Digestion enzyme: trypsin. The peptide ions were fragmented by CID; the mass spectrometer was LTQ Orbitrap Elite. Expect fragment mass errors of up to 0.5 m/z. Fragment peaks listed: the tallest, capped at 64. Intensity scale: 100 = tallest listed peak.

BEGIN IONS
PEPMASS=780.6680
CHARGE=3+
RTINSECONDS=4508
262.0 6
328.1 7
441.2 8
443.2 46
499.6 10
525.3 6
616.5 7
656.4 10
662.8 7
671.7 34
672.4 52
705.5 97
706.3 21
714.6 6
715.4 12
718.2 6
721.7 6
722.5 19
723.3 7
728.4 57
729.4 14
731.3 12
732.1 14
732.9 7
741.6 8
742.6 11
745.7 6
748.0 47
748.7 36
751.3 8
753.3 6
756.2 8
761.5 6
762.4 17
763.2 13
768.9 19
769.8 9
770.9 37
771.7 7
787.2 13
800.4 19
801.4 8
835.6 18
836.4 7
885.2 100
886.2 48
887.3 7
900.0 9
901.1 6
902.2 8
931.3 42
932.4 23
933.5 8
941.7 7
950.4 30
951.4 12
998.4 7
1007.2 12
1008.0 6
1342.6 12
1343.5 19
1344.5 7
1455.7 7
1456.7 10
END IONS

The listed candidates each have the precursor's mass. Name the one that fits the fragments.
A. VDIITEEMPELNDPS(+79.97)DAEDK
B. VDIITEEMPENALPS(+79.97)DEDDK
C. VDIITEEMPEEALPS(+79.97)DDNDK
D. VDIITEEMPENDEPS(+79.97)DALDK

B, VDIITEEMPENALPS(+79.97)DEDDK.

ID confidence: 0.99
Ions assigned: 885.2 [y_7] | 705.5 [y_12 2+] | 728.4 [b_13 2+] | 886.2 [y_7 13C] | 748.0 [p-H3PO4 3+] | 443.2 [y_7 2+] | 931.3 [b_8] | 770.9 [y_13 2+] | 671.7 [b_12 2+] | 950.4 [y_16 2+] | 932.4 [b_8 13C] | 800.4 [b_7] | 835.6 [y_14 2+] | 787.2 [y_7-H3PO4] | 1342.6 [b_12] | 1007.2 [y_17 2+] | 499.6 [y_8 2+] | 656.4 [y_12-H3PO4 2+ or y_11 2+] | 900.0 [y_15 2+] | 801.4 [b_7 13C] | 441.2 [b_4] | 998.4 [y_8] | 1455.7 [b_13] | 328.1 [b_3] | 662.8 [b_12-H2O 2+] | 721.7 [y_13-H3PO4 2+] | 262.0 [y_2]